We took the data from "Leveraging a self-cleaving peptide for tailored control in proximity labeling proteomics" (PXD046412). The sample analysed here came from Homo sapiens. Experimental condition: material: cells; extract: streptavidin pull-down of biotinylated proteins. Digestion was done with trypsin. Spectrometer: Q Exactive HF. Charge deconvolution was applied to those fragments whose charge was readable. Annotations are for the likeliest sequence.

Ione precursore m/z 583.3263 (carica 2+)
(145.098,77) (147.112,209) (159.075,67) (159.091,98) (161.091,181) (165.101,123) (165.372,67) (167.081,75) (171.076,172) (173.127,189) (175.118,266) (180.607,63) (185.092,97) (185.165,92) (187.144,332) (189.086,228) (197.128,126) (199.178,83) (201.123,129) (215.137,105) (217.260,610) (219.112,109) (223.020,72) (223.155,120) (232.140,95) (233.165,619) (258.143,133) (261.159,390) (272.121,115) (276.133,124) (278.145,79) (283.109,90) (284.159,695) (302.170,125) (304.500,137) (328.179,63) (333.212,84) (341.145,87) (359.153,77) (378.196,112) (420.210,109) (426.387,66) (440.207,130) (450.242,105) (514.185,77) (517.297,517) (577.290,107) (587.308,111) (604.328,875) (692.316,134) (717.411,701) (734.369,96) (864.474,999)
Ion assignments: 864.474 -> y8, 604.328 -> y6, 717.411 -> y7, 284.159 -> b3-H2O, 233.165 -> int. IF-CO, 517.297 -> y5, 261.159 -> int. IF, 187.144 -> int. TI-CO, 189.086 -> b2, 147.112 -> y1, 173.127 -> int. IS-CO, 161.091 -> a2, 171.076 -> b2-H2O, 201.123 -> int. IS, 197.128 -> int. TI-H2O, 302.170 -> b3, 272.121 -> int. SPS, 215.137 -> int. TI, 185.092 -> int. SP, 333.212 -> y3, 359.153 -> int. SPSS, 167.081 -> int. SP-H2O
What it could be:
1) STIFISPSSVK | very strong
Calculated mass: 1164.6390 Da
Backbone bonds with an ion: 7 of 10
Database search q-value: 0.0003
Organism: Homo sapiens
Observed mass: 1164.638 Da